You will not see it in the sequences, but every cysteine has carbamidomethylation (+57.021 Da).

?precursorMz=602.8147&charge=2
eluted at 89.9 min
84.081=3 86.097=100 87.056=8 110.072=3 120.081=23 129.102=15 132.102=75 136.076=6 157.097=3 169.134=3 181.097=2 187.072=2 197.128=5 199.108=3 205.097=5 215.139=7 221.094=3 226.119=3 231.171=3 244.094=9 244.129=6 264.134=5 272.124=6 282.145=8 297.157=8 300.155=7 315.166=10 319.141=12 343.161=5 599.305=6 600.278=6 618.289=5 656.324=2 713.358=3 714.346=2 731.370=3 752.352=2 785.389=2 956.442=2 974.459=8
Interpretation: FGNPTTLADGVI [99%]
Modifications: none; Chemical formula: C54H85N13O18; Calculated mass: 1203.6136 Da; Mass error: +1.1 ppm; Stretches of unproven order: F1-G2, P4-T6, A8-G10
Fragment assignments: imm L/I = 86.097, imm N = 87.056, imm F = 120.081, internal GV-CO = 129.102, y1 = 132.102, internal GV = 157.097, internal PT-H2O = 181.097, internal AD = 187.072, internal TL-H2O = 197.128, internal PT = 199.108, b2 = 205.097, internal TL = 215.139, y2 = 231.171, internal ADG = 244.094, internal DGV = 272.124, internal PTT-H2O = 282.145, internal PTT = 300.155, b3 = 319.141, internal ADGV = 343.161, internal PTTLAD = 599.305, b6-H2O = 600.278, b6 = 618.289, b7-H2O = 713.358, b7-NH3 = 714.346, b7 = 731.370, b8-NH3 = 785.389, b10-H2O = 956.442, b10 = 974.459

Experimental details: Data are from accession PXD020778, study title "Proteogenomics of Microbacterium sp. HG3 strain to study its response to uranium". Source species: Microbacterium sp. Proteins were cut into peptides with trypsin. For these measurements the instrument was Q Exactive HF.